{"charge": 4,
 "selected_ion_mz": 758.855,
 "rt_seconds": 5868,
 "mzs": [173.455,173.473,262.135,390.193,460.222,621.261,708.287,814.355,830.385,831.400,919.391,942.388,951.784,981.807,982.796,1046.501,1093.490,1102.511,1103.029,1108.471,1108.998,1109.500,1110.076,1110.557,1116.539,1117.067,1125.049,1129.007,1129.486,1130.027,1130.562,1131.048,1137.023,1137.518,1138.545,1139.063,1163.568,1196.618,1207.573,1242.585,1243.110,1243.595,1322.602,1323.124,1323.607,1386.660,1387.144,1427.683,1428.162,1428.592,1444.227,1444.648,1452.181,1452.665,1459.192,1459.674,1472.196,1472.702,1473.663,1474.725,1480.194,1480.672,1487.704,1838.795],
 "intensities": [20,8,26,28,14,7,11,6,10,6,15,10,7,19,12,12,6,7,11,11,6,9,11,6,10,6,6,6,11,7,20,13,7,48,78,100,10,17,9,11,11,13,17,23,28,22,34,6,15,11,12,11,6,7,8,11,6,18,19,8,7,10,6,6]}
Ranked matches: {"YYLNVC(cam)RPLNPVPGC(cam)DRYASAC(cam)QMK": 0.90}
Explained intensity: 23%
Protein: Cation-independent mannose-6-phosphate receptor (Igf2r, Q07113)
Residues: 802-826
Organism: Mus musculus
Neutral mass: 3031.391 Da
Fragment matches:
262.135 → z2
390.193 → z3
621.261 → z5
708.287 → z6
830.385 → c6
919.391 → z16++
942.388 → z8
951.784 → z24+++
1046.501 → c17++
1102.511 → z19++
1163.568 → c19++
1196.618 → c9
1242.585 → c21++
1322.602 → c22++
1386.660 → c23++
1452.181 → c24++
1838.795 → z16+H

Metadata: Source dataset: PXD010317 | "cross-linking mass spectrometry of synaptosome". The sample was taken from Mus musculus. Experimental condition: run type: fraction series; strain: C57BL/6; material: hippocampus; extract: synaptosome fraction; treatment: DSSO cross-linking; fraction: SCX fraction 18. The digesting enzyme was trypsin. Precursors were fragmented using ETD; instrument: LTQ Orbitrap Elite.